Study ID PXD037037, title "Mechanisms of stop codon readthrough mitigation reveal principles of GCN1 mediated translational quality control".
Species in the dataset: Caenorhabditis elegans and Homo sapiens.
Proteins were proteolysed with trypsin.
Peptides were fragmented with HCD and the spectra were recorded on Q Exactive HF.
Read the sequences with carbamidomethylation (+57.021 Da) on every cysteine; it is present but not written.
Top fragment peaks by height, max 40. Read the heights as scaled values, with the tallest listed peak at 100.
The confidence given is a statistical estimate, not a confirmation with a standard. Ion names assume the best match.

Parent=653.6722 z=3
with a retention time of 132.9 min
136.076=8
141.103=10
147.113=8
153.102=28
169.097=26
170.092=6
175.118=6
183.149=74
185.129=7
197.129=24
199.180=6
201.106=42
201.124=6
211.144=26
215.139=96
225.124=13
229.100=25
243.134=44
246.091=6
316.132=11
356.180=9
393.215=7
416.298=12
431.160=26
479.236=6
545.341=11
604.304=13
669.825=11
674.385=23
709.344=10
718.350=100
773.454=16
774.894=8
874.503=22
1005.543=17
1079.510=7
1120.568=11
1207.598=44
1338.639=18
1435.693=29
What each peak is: 718.35: y12++, 215.14: a2, 183.15: PL-CO internal, 243.13: b2, 1207.60: y10, 201.11: PM-CO internal, 1435.69: y12, 211.14: PL internal, 431.16: PMSD internal, 169.10: AP internal, 229.10: PM internal, 674.39: y5, 874.50: y7, 1338.64: y11, 1005.54: y8, 773.45: y6, 225.12: b2-H2O, 604.30: y10++, 416.30: y3, 669.83: y11++, 545.34: y4, 1120.57: y9, 316.13: PMS internal, 141.10: AP-CO internal, 709.34: y12-H2O++, 147.11: y1, 774.89: y13++, 393.22: b4-H2O, 185.13: LA internal, 201.12: TV internal
Sequence: ELAPLPMSDMTVEELRK
Conf.: almost certain
Mods: none
Calculated monoisotopic mass: 1957.9853 Da
Matched intensity: 88%
Bond coverage: 13 of 16
From protein: Protein vem-1 (vem-1, Q7YZW5)
Location: 41-57
Measured neutral mass: 1957.995 Da